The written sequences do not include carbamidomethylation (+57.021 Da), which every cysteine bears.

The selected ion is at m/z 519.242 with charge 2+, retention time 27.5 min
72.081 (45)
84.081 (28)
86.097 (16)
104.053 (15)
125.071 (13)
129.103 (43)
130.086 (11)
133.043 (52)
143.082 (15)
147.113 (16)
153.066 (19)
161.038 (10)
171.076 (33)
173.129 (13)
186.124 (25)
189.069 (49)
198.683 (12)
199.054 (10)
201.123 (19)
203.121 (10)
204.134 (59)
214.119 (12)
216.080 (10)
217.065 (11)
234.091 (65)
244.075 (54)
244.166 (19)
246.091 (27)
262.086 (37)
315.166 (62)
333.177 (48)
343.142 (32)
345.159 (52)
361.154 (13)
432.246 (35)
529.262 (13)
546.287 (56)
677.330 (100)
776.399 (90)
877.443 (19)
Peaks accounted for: y1 +K 147.113 | y2 +G 204.134 | y3 +E 333.177 | y4 +V 432.246 | y5 +N 546.287 | y6 +M 677.330 | y7 +V 776.399 | y8 +T 877.443 | b2 +CT 262.086 | b3 +V 361.154 | y1-H2O 129.103 | y1-NH3 130.086 | y2-H2O 186.124 | y3-H2O 315.166 | y5-NH3 529.262 | b2-H2O 244.075 | b3-H2O 343.142 | a1 133.043 | a2 234.091 | TV-CO internal 173.129 | TV internal 201.123 | NV internal 214.119 | MN internal 246.091 | VMN internal 345.159 | imm V 72.081 | imm K-NH3 84.081 | imm M 104.053
Peptide: CTVMNVEGK
Confidence in the match: 99%
Modifications: only the fixed ones
Elemental formula: C41H72N12O15S2
Calculated mass: 1036.4682 Da
Backbone bonds with an ion: 8 of 8
Protein match: Large ribosomal subunit protein uL23 (rplW, A0A0B7GX70)
Residues: 53-61

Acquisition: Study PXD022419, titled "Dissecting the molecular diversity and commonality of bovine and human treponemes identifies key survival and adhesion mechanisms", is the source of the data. Experimental condition: organism: Treponema phagedenis; material: cell pellet. Proteolysis: trypsin. Run on Q Exactive.